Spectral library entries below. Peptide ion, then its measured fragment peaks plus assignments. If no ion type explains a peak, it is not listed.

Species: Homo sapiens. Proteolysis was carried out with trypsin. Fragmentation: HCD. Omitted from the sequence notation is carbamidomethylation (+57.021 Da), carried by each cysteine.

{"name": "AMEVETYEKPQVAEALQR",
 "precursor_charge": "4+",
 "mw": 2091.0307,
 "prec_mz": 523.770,
 "ions": [[616.3469,100,"y_5"],[487.3029,72,"y_4"],[201.1251,58,"int EV-CO"],[175.0916,52,"a_2"],[1011.5676,50,"y_9"],[687.3848,47,"y_6"],[332.1302,38,"b_3"],[416.2651,38,"y_3"],[203.0867,35,"b_2"],[136.0769,35,"imm. Y"],[303.1800,31,"y_2"],[229.1200,22,"int EV"],[175.1204,21,"y_1"],[716.3915,17,"y_12++"],[766.9114,17,"y_13++"],[506.2863,16,"y_9++"],[226.1205,16,"int PQ"],[570.3372,15,"y_10++"],[431.2005,13,"b_4"],[598.3386,13,"y_5-H2O"],[634.8588,12,"y_11++"],[786.4608,12,"y_7"],[286.1533,11,"y_2-NH3"],[261.0925,11,"int ME"],[201.0895,11,"int AE"],[831.4331,11,"y_14++"],[325.1892,10,"int PQV"],[237.1251,9,"int TY-CO"],[211.1096,9,"int EV-H2O"],[661.2893,9,"b_6"],[265.1206,8,"int TY"],[560.2429,7,"b_5"],[453.2866,7,"int KPQV"],[173.0936,7,"int AE-CO"],[822.4270,6,"y_14-H2O++"],[293.1156,6,"int YE"],[643.2779,6,"b_6-H2O"]]}
ID confidence: almost certain

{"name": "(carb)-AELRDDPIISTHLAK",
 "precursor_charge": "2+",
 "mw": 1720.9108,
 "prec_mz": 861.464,
 "ions": [[743.3310,100,"b_6"],[852.9497,80,"prec-NH3++"],[752.8907,71,"b_13++"],[696.3470,65,"b_12++"],[979.5962,58,"y_9"],[788.9078,49,"b_14++ M+1"],[1254.6332,47,"b_11"],[788.4093,43,"b_14++"],[687.8412,35,"b_12-NH3++"],[687.3431,34,"b_12-H2O++"],[740.4164,28,"y_13++ M+1"],[953.4785,27,"b_8"],[656.3723,25,"y_6"],[1066.5631,24,"b_9"],[739.9164,22,"y_13++"],[852.4571,22,"prec-H2O++"],[1237.6075,21,"b_11-NH3"],[468.2940,18,"y_4"],[1236.6104,17,"b_11-H2O"],[731.3966,17,"y_13-NH3++"],[331.2326,16,"y_3"],[147.1127,13,"y_1"],[129.1026,11,"y_1-H2O"],[477.2386,11,"b_8++"],[1391.6843,7,"b_12"],[795.4370,7,"y_14-H2O++"],[568.2914,6,"b_10-H2O++"],[218.1495,6,"y_2"],[628.3014,6,"b_5"],[769.4539,6,"y_7"],[251.1510,5,"int HL"]]}
ID confidence: almost certain